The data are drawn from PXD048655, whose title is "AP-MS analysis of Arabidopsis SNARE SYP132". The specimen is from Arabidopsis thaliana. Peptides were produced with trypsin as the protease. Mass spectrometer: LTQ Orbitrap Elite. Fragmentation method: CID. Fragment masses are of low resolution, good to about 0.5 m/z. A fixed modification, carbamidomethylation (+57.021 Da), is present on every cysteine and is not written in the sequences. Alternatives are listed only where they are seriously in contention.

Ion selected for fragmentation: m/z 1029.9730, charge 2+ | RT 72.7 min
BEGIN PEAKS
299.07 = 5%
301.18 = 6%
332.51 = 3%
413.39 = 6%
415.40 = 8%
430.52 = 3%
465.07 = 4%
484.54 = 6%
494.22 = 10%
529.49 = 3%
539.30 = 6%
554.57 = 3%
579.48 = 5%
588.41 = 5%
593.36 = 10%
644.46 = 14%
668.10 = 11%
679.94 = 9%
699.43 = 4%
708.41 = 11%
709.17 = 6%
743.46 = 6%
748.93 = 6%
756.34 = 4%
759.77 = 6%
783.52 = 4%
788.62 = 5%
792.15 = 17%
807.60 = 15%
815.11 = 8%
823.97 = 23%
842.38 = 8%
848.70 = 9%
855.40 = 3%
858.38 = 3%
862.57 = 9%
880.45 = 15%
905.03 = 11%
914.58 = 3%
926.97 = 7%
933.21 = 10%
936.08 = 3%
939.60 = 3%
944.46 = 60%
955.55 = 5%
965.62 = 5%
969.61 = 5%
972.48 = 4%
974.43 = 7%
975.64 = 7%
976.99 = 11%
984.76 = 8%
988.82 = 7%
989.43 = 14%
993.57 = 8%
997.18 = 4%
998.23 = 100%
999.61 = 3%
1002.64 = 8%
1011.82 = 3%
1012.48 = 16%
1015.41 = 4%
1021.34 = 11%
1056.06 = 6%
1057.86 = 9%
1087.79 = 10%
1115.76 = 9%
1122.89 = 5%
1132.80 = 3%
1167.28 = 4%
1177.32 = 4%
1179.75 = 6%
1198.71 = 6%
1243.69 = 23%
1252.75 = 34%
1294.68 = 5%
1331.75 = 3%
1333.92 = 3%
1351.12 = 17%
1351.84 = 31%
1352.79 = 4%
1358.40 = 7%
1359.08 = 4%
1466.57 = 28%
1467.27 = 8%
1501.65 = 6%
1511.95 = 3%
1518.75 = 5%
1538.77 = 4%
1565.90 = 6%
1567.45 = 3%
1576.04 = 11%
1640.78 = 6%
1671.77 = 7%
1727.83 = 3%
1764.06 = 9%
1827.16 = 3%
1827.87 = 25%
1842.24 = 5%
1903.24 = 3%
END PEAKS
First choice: AVELAGCDWIHVDVM(+15.99)DGR [very high, 99%]
Formula: C87H135N25O29S2
Monoisotopic mass: 2057.9299 Da
Bond coverage: 13 of 17
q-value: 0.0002
Protein: Ribulose-5-phosphate-3-epimerase, chloroplastic (RPE, Q9SAU2)
Residues: 78-95
Neutral mass: 2057.931 Da
Order not fixed by the main ion series: A1-E3, M15-D16, G17-R18
Matched peaks:
m/z 413.39: b4
m/z 484.54: b5
m/z 494.22: y4
m/z 529.49: y9++
m/z 593.36: y5
m/z 679.94: y11++
m/z 708.41: y6
m/z 807.60: y7
m/z 823.97: y14++
m/z 880.45: y15++
m/z 944.46: y8
m/z 1002.64: b9
m/z 1021.34: p-H2O++
m/z 1057.86: y9
m/z 1115.76: b10
m/z 1243.69: y10
m/z 1252.75: b11
m/z 1351.84: b12
m/z 1352.79: b12 13C
m/z 1466.57: b13
m/z 1501.65: y12-NH3
m/z 1518.75: y12
m/z 1565.90: b14
m/z 1576.04: y13
m/z 1827.87: b16